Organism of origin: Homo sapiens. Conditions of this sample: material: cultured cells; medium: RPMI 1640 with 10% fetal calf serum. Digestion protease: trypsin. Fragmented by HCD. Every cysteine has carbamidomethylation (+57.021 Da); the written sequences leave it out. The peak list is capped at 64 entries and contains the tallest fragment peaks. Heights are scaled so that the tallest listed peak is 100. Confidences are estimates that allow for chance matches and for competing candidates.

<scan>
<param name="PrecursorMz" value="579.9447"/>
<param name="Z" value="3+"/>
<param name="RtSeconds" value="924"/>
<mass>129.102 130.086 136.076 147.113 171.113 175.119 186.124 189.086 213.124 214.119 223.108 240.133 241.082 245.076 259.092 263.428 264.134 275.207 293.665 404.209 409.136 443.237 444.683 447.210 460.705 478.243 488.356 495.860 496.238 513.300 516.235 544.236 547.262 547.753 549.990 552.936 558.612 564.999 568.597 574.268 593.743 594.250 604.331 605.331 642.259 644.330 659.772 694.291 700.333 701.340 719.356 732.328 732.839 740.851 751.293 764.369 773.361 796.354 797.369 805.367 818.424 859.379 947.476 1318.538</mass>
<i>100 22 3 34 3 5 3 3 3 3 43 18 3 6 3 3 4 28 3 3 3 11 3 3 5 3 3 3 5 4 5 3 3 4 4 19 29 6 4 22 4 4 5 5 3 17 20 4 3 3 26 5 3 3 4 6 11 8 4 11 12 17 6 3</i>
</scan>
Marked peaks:
y1 +K 147.113
y2 +K 275.207
y5 +EAE 604.331
y6 +D 719.356
y7 +V 818.424
y8 +E 947.476
y9++ +M[+15.9949] 547.753
y12++ +EEK 740.851
y13++ +E 805.367
b4 516.235
b5 +K 644.330
b7++ +M[+15.9949]E 460.705
b12++ 732.328
b13++ +K 796.354
y1-H2O 129.102
y1-NH3 130.086
y5-H2O++ 293.665
y6-H2O 701.340
b2-H2O 240.133
b6-H2O 773.361
precursor-CH4SO+++ 558.612
precursor-NH3+++ 574.268
int. EE-H2O 241.082
int. DE 245.076
int. EE 259.092
First choice: KEEEKM[+15.9949]EVDEAEKK - 99%
Mods: oxidation on M6
Chemical formula: C71H120N18O30S
Mass error: -0.9 ppm
Bonds covered: 10 of 13
Source protein: 26S proteasome non-ATPase regulatory subunit 1 (PSMD1, Q99460)
Residues: 849-862
Species: Homo sapiens
Order not fixed by the main ion series: E10-E12